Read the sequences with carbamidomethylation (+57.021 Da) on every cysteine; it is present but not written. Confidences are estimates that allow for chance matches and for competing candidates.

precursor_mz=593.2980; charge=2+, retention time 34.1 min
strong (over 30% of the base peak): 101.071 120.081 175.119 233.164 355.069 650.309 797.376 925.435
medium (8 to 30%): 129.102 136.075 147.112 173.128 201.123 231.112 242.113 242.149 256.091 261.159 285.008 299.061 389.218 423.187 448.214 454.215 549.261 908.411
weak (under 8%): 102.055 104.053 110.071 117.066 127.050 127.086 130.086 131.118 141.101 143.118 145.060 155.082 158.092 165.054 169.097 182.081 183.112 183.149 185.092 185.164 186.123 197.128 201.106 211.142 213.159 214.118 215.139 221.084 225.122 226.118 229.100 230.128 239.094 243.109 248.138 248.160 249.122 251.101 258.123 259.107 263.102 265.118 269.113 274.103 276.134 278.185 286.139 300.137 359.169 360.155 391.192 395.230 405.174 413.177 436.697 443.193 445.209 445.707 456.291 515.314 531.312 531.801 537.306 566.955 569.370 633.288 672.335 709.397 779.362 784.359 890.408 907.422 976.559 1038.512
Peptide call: FLQFTTGTDR
Match confidence: 99%
Modifications: none
Formula: C53H80N14O17
Mass error: -1.0 ppm
Intensity explained: 61%
Cleavages seen: 8 of 9
Explained peaks:
101.071 → imm Q
120.081 → imm F
158.092 → y1-NH3+
175.119 → y1+
231.112 → int(FT-H2O)
233.164 → a2+
242.149 → int(LQ)
248.138 → int(QF-CO)
249.122 → int(FT)
256.091 → int(GTD-H2O)
261.159 → b2+
274.103 → int(GTD)
276.134 → int(QF)
389.218 → b3+
391.192 → y3+
448.214 → y4+
454.215 → y8-H2O++
549.261 → y5+
633.288 → y6-NH3+
650.309 → y6+
779.362 → y7-H2O+
797.376 → y7+
907.422 → y8-H2O+
908.411 → y8-NH3+
925.435 → y8+
1038.512 → y9+

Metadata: Organism(s): Homo sapiens. Recorded for this sample: run type: fraction series; strain: MHCC97H; material: cells; health: hepatocellular carcinoma; method: Q Exactive, data-dependent LC-MS/MS. Fragmentation = HCD.